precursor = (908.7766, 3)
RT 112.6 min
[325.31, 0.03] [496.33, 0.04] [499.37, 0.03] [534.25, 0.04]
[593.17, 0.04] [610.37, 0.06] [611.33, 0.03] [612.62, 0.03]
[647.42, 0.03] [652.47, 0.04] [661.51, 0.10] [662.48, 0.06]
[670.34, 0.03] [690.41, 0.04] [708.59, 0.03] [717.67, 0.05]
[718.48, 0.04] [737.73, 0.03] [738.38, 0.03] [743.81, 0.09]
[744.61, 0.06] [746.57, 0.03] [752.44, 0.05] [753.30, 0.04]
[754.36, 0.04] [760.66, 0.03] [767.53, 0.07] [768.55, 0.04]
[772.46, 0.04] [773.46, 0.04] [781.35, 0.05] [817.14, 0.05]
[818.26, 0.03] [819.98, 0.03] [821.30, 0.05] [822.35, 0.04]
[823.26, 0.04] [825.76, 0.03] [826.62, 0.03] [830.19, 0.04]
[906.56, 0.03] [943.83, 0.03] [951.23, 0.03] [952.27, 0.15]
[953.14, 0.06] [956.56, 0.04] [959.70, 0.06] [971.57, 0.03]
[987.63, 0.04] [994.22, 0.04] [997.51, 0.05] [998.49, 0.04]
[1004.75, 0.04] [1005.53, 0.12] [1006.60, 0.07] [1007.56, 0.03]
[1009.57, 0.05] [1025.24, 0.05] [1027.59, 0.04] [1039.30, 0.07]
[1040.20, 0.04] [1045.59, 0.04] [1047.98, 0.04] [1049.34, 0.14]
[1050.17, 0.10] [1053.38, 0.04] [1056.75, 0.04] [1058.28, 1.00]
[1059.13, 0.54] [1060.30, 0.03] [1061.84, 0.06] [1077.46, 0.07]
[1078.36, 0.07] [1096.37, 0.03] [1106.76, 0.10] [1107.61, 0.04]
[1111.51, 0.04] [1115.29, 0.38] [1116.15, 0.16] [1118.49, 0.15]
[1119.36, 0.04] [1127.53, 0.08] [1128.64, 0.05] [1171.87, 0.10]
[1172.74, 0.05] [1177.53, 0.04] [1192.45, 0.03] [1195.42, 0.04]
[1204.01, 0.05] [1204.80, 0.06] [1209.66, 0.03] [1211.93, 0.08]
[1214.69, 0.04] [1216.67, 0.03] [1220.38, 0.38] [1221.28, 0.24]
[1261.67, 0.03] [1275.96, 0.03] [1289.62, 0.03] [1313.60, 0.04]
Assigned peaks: 534.25 (y5), 1005.53 (y9), 1118.49 (y10 +I), 952.27 (y16 2+), 1058.28 (y18 2+ +PD), 1115.29 (y19 2+ +N), 1171.87 (y20 2+ +L), 1220.38 (y21 2+ +P), 610.37 (b6), 1106.76 (y19-NH3 2+), 1049.34 (y18-H2O 2+ or y18-NH3 2+), 1006.60 (y9 isotope), 1119.36 (y10 isotope)
Likeliest peptide: VGEPLNPDDFHRNDIVVC(cam)LTDNGK
Estimated confidence: very strong, 99%
Share of listed intensity explained: 37% | Backbone bonds with an ion: 8 of 23 | Precursor neutral mass: 2723.308 Da

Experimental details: Conditions of this sample: organism: Bdellovibrio bacteriovorus; material: cells; extract: sucrose gradient top fraction (soluble cytosolic proteins); method: LTQ Orbitrap Velos, CID, 120 min stepped gradient. Peptides were produced with trypsin as the protease. Frag. method: CID. Fragments were measured at unit resolution, so match them within 0.5 m/z.